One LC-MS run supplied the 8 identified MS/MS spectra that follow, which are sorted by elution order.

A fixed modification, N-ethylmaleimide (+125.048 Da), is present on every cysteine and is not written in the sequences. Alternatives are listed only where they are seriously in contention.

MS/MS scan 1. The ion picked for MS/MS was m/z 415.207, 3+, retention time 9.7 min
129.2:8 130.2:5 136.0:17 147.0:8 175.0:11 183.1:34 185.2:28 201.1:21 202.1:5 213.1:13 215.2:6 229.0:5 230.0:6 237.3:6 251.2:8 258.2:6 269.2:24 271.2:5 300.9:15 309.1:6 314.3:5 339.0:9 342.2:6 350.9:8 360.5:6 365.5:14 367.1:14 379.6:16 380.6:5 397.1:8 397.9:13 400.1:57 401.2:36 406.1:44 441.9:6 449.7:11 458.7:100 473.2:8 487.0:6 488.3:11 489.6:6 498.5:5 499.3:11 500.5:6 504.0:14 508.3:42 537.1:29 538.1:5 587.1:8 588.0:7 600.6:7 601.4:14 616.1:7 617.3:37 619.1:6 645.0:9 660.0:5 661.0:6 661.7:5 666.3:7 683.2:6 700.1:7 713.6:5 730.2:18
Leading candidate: EVVDTYHPQR, 0.98
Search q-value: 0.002
Annotation:
136.0	Y immonium
175.0	y1
229.0	b2
269.2	y4(2+)
350.9	y5(2+)
400.1	y3
449.7	y7-H2O(2+)
458.7	y7(2+)
499.3	y8-H2O(2+)
508.3	y8(2+)
537.1	y4
538.1	y4+i
700.1	y5

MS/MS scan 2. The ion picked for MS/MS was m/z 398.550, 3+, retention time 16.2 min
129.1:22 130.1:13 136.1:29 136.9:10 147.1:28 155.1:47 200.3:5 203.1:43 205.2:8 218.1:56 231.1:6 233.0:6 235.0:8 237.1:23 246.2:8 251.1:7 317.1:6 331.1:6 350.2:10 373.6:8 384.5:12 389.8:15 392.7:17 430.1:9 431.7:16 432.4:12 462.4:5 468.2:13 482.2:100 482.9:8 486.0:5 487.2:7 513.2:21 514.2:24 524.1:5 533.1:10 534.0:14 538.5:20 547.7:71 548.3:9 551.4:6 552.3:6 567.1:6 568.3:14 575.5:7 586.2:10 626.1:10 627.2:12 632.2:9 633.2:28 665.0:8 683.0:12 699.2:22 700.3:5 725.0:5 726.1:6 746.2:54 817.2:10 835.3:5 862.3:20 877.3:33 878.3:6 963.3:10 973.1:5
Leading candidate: VMTYLRPDAK, 0.99
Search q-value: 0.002
Annotation:
129.1	y1-H2O
136.1	Y immonium
147.1	y1
203.1	a2
218.1	y2
231.1	b2
350.2	y6(2+)
392.7	precursor-H2O(3+)
430.1	y4
431.7	y7(2+) or b7(2+)
482.2	y8(2+)
524.1	b9(2+)
547.7	y9(2+)
586.2	y5
699.2	y6
700.3	y6+i
862.3	y7
963.3	y8

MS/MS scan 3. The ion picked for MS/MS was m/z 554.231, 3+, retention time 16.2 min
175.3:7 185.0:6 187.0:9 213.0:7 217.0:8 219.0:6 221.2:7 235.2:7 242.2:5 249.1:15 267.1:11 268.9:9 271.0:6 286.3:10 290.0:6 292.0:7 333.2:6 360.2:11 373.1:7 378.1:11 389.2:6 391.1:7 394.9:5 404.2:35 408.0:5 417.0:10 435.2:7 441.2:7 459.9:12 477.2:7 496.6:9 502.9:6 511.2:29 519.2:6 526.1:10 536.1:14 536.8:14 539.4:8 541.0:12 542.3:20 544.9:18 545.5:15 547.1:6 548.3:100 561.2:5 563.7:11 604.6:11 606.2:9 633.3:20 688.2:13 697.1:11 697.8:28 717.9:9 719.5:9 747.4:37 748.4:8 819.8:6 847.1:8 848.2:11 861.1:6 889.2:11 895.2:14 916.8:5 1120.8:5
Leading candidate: EHEGYECFHAGTR, 0.99
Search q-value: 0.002
Annotation:
267.1	b2
333.2	y3
373.1	b6(2+)
378.1	b3-H2O
404.2	y4
435.2	b4-H2O
511.2	y12(3+)
541.0	y5
548.3	precursor-H2O(3+)
604.6	y9(2+)
633.3	y10(2+)
688.2	y6
697.8	y11(2+)

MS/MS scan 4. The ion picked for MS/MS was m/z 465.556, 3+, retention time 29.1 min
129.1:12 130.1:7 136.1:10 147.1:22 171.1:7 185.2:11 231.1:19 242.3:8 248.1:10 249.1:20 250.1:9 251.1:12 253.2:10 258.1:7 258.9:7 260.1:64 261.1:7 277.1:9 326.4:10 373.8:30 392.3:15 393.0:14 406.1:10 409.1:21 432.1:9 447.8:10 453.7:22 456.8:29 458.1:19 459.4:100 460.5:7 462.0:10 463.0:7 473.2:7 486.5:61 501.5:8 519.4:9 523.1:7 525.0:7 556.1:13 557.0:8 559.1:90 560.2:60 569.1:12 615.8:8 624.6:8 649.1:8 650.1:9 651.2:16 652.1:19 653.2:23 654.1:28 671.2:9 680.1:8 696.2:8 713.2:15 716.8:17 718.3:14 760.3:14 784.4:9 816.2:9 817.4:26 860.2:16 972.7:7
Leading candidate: QFFGMSQHGDLK, 0.98
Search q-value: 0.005
Annotation:
129.1	y1-H2O
147.1	y1
242.3	y2-H2O
248.1	a2
258.1	b2-H2O
260.1	y2
373.8	y10(3+)
393.0	y7(2+)
406.1	b3-NH3
432.1	y4
458.1	y8(2+)
459.4	precursor-H2O(3+)
473.2	b8-H2O(2+)
486.5	y9(2+)
615.8	b11-H2O(2+)
784.4	y7
972.7	y9

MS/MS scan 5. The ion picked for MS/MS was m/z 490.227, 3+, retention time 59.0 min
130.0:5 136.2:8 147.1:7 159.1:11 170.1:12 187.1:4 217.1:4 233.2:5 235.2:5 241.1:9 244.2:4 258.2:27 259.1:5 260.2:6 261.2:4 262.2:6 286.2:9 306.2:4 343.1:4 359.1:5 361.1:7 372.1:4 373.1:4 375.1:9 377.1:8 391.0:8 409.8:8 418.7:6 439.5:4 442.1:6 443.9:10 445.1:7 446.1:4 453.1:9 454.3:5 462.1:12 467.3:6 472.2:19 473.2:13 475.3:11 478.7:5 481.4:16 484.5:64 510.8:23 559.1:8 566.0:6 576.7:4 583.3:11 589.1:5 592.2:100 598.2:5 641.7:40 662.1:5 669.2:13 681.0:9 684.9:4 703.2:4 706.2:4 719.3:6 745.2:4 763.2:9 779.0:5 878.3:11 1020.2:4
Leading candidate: WVYSDHDIFMR, 0.99
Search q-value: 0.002
Annotation:
136.2	Y immonium
159.1	W immonium
258.2	a2
286.2	b2
306.2	y2
409.8	y6(2+)
453.1	y3
467.3	y7(2+)
484.5	precursor-H2O(3+)
510.8	y8(2+)
583.3	y9-H2O(2+)
592.2	y9(2+)
641.7	y10(2+)
681.0	y5

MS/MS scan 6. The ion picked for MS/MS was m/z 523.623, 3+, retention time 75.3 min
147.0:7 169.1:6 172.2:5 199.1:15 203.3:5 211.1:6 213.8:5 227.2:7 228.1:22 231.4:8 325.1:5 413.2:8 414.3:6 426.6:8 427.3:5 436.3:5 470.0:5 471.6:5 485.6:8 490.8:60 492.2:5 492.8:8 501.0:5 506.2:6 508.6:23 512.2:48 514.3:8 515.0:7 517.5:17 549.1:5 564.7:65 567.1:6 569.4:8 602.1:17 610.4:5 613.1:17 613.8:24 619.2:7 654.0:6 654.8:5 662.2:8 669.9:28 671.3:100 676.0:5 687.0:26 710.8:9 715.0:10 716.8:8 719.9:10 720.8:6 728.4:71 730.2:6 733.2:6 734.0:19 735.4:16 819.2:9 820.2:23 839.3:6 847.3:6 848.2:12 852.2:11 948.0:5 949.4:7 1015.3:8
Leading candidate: LNNVLYHLAENLR, 0.85
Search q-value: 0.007
Annotation:
228.1	b2
426.6	y7(2+)
508.6	y8(2+)
517.5	precursor-H2O(3+)
564.7	y9(2+)
602.1	y5
662.2	y11-H2O(2+)
671.3	y11(2+)
715.0	y6
728.4	y12(2+)
852.2	y7
1015.3	y8

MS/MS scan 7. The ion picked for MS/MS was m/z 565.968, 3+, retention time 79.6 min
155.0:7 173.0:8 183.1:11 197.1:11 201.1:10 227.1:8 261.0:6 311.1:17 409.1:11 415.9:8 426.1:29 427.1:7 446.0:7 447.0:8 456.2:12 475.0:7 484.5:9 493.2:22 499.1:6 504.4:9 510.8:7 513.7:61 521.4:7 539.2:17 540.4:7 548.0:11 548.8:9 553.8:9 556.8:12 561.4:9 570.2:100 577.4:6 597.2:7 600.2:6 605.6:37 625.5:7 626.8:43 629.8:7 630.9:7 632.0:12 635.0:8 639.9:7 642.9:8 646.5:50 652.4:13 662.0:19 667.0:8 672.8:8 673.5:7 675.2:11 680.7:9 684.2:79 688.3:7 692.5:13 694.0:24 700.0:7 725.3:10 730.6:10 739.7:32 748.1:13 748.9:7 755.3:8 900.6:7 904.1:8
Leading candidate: EAQDLLDSVHITLNK, 0.99
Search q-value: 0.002
Annotation:
173.0	a2
183.1	b2-H2O
201.1	b2
261.0	y2
311.1	b3-H2O
456.2	y8(2+)
513.7	y9(2+)
539.2	b5-H2O
540.4	b5-H2O+i
561.4	y10-H2O(2+)
570.2	y10(2+)
626.8	y11(2+)
662.0	b12(2+)
684.2	y12(2+)
725.3	y6

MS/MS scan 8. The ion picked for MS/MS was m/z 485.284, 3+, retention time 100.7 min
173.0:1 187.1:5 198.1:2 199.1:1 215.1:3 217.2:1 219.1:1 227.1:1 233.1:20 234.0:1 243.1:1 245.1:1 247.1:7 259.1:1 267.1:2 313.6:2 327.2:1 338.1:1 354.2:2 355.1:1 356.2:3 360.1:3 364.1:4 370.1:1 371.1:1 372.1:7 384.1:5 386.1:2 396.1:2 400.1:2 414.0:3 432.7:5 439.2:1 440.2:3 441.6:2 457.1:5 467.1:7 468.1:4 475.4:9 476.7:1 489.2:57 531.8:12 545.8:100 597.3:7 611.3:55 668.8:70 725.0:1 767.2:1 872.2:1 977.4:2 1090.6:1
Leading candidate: RRPMIIPIIMDV, 0.95
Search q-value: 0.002
Annotation:
215.1	y2-H2O
233.1	y2
364.1	y3
384.1	b6(2+)
432.7	b7(2+)
489.2	b8(2+)
545.8	b9(2+)
611.3	b10(2+)
668.8	b11(2+)
977.4	b8

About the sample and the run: enzyme=trypsin. Fragmentation was carried out by HCD, with Orbitrap Fusion Lumos as the instrument. Fragment tolerance: 0.5 m/z.